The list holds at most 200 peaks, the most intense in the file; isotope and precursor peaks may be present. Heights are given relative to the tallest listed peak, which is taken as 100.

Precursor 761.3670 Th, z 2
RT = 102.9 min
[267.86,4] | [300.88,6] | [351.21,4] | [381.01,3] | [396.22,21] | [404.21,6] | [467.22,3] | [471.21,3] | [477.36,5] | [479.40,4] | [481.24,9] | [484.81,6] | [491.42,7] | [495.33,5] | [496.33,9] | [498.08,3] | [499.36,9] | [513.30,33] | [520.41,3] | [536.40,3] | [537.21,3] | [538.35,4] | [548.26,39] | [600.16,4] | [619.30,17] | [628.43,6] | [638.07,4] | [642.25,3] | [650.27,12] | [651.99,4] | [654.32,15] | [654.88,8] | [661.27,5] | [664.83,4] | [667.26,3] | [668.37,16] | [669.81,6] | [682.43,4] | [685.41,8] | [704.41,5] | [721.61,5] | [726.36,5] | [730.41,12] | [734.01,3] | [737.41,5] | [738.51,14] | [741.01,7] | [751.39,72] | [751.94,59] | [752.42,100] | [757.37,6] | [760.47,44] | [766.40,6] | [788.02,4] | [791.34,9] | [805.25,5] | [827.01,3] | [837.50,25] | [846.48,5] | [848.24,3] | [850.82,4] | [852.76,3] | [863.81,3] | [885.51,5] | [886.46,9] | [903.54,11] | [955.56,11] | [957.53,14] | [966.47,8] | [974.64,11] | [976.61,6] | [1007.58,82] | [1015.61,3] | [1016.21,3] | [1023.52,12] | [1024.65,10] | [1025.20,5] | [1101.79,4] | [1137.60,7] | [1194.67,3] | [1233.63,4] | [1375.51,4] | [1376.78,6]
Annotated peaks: 404.21 = y(4)+; 491.42 = y(5)+; 548.26 = y(6)+; 619.30 = y(7)+; 766.40 = y(8)+; 837.50 = y(9)+; 966.47 = y(10)+; 1023.52 = y(11)+; 654.32 = y(14)++; 499.36 = b(5)+; 685.41 = b(7)+; 903.54 = b(9)+; 974.64 = b(10)+; 1233.63 = b(13)+; 481.24 = b(5)-H2O+; 538.35 = b(6)-H2O+; 668.37 = b(7)-NH3+; 738.51 = b(8)-H2O+; 885.51 = b(9)-H2O+; 886.46 = b(9)-NH3+; 957.53 = b(10)-NH3+; 752.42 = precursor-H2O++
Ranked matches:
#1 TLNGLGEAFAGSDAAK, 0.99
Molecular formula: C65H104N18O24
Error: -18.2 ppm
Explained intensity: 37%
Bond coverage: 10 of 15
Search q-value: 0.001
Precursor neutral mass: 1520.719 Da
Stretches of unproven order: T1-L2, N3-L5, A14-K16

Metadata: The biological source of the sample is Desulfosarcina variabilis str. Montpellier. Recorded for this sample: strain: 3be13; material: cell pellet. Digestion was done with trypsin. Instrument | Bruker Daltonics amaZon series. Fragment tolerance: 0.5 m/z.